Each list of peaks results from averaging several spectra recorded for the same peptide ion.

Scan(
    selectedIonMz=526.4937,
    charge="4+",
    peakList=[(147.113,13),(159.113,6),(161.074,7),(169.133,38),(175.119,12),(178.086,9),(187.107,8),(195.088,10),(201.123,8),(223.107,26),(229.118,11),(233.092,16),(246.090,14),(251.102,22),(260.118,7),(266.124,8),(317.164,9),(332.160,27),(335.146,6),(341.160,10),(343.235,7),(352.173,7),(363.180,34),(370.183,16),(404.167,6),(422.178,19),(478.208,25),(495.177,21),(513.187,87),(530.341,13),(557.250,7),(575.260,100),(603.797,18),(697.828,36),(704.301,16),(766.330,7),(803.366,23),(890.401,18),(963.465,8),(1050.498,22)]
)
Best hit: HGASC[+57.0215]PVGMGVSC[+57.0215]SADRNIK (confidence 0.99)
PTMs: carbamidomethylation on C5 and carbamidomethylation on C13
Chemical formula: C83H139N29O29S3
Monoisotopic mass: 2101.9456 Da
Order not shown by the fragments: H1-G2, S4-C5, P6-V7, G10-V11, C13-D16, R17-I19
Assigned peaks:
ion	m/z
y1	147.113
b2	195.088
internal-GMG	246.090
b3	266.124
b4-18	335.146
b5-18	495.177
b5	513.187
y4	530.341
y11^2+	603.797
y13^2+	697.828
b8	766.330
y8	963.465
y9	1050.498

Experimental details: Source species: Escherichia coli. Precursors were fragmented using HCD.